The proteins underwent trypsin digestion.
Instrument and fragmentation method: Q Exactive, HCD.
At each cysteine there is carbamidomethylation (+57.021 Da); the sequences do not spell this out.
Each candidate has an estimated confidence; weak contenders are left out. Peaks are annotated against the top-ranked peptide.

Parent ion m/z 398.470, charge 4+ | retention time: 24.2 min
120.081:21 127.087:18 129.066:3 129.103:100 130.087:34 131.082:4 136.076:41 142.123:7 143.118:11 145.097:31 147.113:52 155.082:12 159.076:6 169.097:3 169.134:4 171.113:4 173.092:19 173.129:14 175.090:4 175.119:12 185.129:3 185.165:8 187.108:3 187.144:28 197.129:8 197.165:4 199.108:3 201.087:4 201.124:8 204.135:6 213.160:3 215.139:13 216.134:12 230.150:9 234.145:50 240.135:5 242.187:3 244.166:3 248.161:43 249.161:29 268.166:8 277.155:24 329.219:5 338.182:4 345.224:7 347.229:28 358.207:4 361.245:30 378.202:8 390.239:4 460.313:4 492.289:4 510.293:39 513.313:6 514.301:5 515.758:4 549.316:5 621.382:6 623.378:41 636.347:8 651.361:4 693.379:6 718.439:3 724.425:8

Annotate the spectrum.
[(147.113, "y1 +K"), (248.161, "y2 +T"), (361.245, "y3 +I"), (460.313, "y4 +V"), (242.187, "b2 +KL"), (329.219, "b3 +S"), (358.207, "b6²⁺ +KEE"), (515.758, "b9²⁺ +AED"), (129.103, "y1-H2O"), (130.087, "y1-NH3"), (230.150, "y2-H2O")]

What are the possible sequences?
KLSKEEAEDTVITK
P(correct): 99%
Other contenders: none

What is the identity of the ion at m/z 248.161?
Ion: y2. m/z: 248.161. Corresponds to the last 2 residues (TK), charge 1+.

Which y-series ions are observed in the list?
y1, y2, y3 and y4.